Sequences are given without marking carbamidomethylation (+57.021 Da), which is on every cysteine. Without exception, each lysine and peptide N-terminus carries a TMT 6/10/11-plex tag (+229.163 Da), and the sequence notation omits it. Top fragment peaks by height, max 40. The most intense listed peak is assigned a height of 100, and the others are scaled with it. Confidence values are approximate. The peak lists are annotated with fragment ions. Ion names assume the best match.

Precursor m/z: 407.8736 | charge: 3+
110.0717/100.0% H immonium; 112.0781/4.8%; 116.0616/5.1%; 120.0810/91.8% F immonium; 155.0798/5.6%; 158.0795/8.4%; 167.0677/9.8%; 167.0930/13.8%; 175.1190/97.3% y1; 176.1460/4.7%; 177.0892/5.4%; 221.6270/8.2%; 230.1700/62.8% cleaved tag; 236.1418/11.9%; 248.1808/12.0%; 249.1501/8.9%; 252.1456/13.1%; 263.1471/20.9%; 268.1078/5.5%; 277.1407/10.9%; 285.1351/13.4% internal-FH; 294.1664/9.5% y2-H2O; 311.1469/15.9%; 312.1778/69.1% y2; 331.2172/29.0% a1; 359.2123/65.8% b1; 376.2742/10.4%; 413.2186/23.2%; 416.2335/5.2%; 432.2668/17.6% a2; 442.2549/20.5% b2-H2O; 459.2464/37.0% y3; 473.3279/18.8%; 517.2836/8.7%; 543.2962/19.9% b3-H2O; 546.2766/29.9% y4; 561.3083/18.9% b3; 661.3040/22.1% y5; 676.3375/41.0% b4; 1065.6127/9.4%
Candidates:
1. ETTDSFHR (firm)
Modifications: only the fixed ones
Formula: C49[13C]4H81N14[15N]O18
Calculated monoisotopic mass: 1220.5989 Da
Mass error: +0.1 ppm
Intensity explained: 76%
Backbone bonds with an ion: 6 of 7
Protein's organism: Homo sapiens
Measured neutral mass: 1220.599 Da
Order not fixed by the main ion series: none

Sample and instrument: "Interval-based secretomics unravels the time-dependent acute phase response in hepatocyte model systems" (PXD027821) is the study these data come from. Material from Homo sapiens was analysed. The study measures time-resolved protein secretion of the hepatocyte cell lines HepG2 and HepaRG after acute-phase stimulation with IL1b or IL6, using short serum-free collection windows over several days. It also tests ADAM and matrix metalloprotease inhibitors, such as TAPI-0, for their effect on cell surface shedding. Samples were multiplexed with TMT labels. Experimental condition: material: secretome (cell culture supernatant). The sample was digested using trypsin. Recorded on Q Exactive.